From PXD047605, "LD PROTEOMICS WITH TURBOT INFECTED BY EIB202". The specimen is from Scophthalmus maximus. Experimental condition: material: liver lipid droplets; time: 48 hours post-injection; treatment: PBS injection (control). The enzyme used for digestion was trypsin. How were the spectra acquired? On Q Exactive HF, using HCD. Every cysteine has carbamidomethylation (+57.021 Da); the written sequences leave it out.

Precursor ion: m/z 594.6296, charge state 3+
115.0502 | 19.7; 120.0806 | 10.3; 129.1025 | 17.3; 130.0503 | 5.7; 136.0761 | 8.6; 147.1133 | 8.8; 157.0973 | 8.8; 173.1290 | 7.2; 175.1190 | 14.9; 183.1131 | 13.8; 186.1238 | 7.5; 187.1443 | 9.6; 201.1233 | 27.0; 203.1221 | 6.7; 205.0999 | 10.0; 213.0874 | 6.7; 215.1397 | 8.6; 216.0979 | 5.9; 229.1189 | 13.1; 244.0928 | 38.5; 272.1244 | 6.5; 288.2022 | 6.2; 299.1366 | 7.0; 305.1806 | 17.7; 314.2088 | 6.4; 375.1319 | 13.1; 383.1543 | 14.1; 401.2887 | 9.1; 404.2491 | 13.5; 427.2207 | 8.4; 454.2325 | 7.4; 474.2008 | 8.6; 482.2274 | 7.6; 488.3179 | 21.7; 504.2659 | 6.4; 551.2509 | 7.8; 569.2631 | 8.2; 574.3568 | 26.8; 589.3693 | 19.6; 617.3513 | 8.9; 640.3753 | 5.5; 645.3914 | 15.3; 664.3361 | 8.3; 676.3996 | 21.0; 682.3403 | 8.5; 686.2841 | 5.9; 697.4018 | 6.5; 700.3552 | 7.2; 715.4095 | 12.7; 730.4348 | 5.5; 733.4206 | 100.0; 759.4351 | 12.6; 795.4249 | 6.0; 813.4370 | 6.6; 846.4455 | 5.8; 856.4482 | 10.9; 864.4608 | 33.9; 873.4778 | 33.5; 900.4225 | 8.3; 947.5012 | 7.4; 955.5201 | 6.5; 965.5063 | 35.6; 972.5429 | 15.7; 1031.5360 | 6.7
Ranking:
- GGEMVETLTMGSTSLIR (secure, 99%)
Formula: C73H128N20O27S2 | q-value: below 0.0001 | Neutral mass: 1780.867 Da
Interpreted peaks: y1 = 175.1190 | y2 = 288.2022 | y3 = 401.2887 | y4 = 488.3179 | y5 = 589.3693 | y6 = 676.3996 | y7 = 733.4206 | y8 = 864.4608 | y9 = 965.5063 | b2 = 115.0502 | b3 = 244.0928 | b4 = 375.1319 | b5 = 474.2008 | y7-H2O = 715.4095 | y8-H2O = 846.4455 | y9-H2O = 947.5012 | b7-H2O = 686.2841 | b9-H2O = 900.4225 | a3 = 216.0979 | int. SL-CO = 173.1290 | int. SL-H2O = 183.1131 | int. TL-CO = 187.1443 | int. SL = 201.1233 | int. TL = 215.1397 | int. VE = 229.1189 | int. SLI = 314.2088